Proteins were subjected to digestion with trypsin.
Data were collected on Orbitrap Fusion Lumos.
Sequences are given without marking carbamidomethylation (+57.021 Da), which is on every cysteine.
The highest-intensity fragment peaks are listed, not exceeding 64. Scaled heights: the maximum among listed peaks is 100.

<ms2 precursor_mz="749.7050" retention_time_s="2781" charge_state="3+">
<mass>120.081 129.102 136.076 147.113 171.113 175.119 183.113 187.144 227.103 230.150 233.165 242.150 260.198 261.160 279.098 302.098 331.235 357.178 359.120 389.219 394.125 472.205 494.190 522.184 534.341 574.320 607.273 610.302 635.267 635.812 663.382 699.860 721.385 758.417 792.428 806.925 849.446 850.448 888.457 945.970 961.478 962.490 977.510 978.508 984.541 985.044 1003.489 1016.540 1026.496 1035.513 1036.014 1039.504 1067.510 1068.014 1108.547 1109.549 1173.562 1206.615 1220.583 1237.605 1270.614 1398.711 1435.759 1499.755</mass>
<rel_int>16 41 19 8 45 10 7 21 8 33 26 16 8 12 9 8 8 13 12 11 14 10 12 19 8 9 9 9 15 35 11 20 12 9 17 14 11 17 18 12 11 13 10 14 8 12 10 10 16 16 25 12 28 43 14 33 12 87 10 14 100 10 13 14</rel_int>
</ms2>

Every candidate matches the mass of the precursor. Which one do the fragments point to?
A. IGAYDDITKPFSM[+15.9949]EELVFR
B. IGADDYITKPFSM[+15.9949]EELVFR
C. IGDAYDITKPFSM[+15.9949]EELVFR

B, namely IGADDYITKPFSM[+15.9949]EELVFR.

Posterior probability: 0.99
Peak identities:
ion	m/z
imm F	120.081
imm Y	136.076
b2	171.113
y1	175.119
TK internal	230.150
b3	242.150
DY internal	279.098
ADD internal	302.098
b4	357.178
GADD internal	359.120
DDY internal	394.125
b5	472.205
y4	534.341
a6	607.273
b6	635.267
y10++	635.812
y5	663.382
y11++	699.860
y6	792.428
y13++	806.925
y14++	888.457
y15++	945.970
y8-CH4SO	962.490
y16++	1003.489
y8	1026.496
y18-CH4SO++	1035.513
y18-CH4SO++ isotope	1036.014
y18++	1067.510
y18++ isotope	1068.014
y9	1173.562
y10-CH4SO	1206.615
y10	1270.614
y11	1398.711
y12-CH4SO	1435.759
y12	1499.755
Probably co-isolated: LFQMQQFDQALK, 2+, precursor 748.88. Ions: y1 147.113, y2 260.198, b2 261.160, y3 331.235, b3 389.219, y5 574.320, y6 721.385, y7 849.446, y8 977.510, y9 1108.547